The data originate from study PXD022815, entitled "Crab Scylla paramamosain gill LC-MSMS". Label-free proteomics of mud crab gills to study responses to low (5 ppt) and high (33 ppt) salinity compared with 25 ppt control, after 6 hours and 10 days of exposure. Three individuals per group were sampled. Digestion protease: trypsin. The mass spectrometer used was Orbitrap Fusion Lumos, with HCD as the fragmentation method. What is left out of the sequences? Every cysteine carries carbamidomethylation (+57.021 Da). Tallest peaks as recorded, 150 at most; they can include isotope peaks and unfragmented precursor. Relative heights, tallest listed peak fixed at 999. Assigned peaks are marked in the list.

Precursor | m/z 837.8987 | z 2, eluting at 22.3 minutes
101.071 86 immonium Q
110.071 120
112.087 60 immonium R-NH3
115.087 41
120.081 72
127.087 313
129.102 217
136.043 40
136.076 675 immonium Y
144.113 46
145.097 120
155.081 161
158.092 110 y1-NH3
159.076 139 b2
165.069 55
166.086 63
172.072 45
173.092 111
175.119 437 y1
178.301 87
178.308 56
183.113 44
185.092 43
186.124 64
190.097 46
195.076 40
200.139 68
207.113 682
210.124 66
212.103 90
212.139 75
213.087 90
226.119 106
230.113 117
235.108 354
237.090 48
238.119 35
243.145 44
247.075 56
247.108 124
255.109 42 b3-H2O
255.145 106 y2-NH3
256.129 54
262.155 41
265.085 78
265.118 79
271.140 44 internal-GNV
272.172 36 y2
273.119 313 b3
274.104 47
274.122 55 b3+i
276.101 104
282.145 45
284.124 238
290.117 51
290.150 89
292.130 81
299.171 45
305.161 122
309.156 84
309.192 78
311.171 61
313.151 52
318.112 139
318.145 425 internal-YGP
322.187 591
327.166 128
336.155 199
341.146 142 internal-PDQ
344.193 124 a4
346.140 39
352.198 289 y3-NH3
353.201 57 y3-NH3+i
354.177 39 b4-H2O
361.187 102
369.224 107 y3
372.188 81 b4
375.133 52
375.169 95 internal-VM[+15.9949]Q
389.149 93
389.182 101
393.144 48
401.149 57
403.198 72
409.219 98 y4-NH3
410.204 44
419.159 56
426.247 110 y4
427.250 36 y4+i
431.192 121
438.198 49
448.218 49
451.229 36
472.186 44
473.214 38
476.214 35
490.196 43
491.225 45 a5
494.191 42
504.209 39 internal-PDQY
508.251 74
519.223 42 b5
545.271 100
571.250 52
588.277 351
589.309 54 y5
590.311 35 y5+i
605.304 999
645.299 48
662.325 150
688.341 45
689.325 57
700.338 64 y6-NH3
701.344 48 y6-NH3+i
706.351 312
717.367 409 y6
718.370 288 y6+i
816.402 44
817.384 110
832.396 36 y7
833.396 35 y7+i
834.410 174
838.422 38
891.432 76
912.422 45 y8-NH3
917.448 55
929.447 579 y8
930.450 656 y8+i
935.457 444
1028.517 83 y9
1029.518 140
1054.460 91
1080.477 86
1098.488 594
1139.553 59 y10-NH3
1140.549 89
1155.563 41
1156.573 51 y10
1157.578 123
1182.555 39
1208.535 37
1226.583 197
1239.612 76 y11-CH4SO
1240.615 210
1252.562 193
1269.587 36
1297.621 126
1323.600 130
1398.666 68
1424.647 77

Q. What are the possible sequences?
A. TGNVM[+15.9949]QVPDQYGPPR (0.99)

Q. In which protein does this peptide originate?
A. Echinoderm microtubule-associated protein-like 2 (O3P69_016056, A0AAW0T9S6), residues 611 to 625.

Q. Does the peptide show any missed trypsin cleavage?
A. No missed cleavages.

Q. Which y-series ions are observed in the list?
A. y1, y2, y3, y4, y5, y6, y7, y8, y9 and y10.

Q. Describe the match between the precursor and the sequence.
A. The calculated m/z equals 837.8989; accordingly, the error equals -0.2 ppm.